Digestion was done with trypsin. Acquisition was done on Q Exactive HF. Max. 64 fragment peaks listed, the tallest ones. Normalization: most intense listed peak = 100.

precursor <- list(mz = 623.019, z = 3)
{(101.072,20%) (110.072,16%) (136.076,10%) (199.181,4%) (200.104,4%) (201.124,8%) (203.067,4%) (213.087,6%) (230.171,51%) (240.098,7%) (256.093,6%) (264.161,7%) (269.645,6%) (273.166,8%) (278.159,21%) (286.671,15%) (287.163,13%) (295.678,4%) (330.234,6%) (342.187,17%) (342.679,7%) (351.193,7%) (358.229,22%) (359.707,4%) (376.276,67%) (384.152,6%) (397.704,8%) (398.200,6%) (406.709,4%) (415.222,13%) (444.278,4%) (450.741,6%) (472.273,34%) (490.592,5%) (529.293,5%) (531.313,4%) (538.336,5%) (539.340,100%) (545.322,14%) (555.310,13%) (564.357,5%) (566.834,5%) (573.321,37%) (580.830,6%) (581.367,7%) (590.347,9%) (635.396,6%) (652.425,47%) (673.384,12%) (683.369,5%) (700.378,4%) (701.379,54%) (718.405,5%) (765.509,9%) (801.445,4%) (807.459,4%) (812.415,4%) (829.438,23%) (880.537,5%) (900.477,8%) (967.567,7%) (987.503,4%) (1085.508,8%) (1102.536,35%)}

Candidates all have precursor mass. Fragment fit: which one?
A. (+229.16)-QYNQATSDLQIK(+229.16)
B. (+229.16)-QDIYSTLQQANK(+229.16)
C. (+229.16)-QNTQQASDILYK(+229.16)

C fits best. A count of matched b and y ions gives 2 for A, 2 for B and 14 for C.

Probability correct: 0.99
Ions assigned: imm Q = 101.07; imm Y = 136.08; internal-QA = 200.10; internal-SD = 203.07; intact tag = 230.17; a1 = 330.23; b1 = 358.23; y1 = 376.28; a2 = 444.28; b2 = 472.27; y2 = 539.34; a3 = 545.32; b3-H2O = 555.31; b3 = 573.32; y3-NH3 = 635.40; y3 = 652.43; a4 = 673.38; b4-H2O = 683.37; b4 = 701.38; y4 = 765.51; a5 = 801.45; b5-NH3 = 812.42; b5 = 829.44; y5 = 880.54; b6 = 900.48; y6 = 967.57; b7 = 987.50; b8-NH3 = 1085.51; b8 = 1102.54